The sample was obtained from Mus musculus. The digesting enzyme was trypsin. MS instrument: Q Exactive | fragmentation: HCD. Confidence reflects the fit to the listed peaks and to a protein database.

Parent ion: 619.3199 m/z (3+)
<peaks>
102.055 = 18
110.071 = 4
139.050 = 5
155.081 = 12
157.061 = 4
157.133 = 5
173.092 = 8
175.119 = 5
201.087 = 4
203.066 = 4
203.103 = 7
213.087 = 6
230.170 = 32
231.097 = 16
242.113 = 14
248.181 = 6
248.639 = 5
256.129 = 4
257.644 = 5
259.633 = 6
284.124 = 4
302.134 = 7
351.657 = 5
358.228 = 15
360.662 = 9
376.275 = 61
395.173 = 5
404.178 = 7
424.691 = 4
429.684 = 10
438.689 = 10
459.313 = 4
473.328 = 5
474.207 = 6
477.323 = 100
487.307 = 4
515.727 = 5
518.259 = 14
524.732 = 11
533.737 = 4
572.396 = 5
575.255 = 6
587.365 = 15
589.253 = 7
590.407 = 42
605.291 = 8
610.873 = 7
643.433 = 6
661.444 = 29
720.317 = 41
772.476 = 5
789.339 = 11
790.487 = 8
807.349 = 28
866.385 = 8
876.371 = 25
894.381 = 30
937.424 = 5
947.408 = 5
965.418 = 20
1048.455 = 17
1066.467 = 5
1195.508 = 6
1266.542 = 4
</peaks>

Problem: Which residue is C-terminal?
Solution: Lysine, K.

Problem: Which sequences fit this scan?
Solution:
  [TMT6plex]-QC[Carbamidomethyl]SDSSATEALTK[TMT6plex]: 99%

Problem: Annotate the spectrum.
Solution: 102.055 is immonium E | 155.081 is int(AT-H2O) | 173.092 is int(AT) | 201.087 is int(EA) | 203.066 is int(SD) | 203.103 is int(TE-CO) | 213.087 is int(TE-H2O) | 230.170 is tag ion | 231.097 is int(TE) | 284.124 is int(ATE-H2O) | 302.134 is int(ATE) | 358.228 is b1 | 376.275 is y1 | 459.313 is y2-H2O | 477.323 is y2 | 518.259 is b2 | 572.396 is y3-H2O | 590.407 is y3 | 605.291 is b3 | 643.433 is y4-H2O | 661.444 is y4 | 720.317 is b4 | 772.476 is y5-H2O | 789.339 is b5-H2O | 790.487 is y5 | 807.349 is b5 | 866.385 is a6 | 876.371 is b6-H2O | 894.381 is b6 | 937.424 is a7 | 947.408 is b7-H2O | 965.418 is b7 | 1048.455 is b8-H2O | 1066.467 is b8 | 1195.508 is b9 | 1266.542 is b10

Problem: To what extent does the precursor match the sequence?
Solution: That is an error of -1.1 ppm, since the calculated m/z is 619.3206.

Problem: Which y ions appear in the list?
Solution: y1, y2, y3, y4 and y5.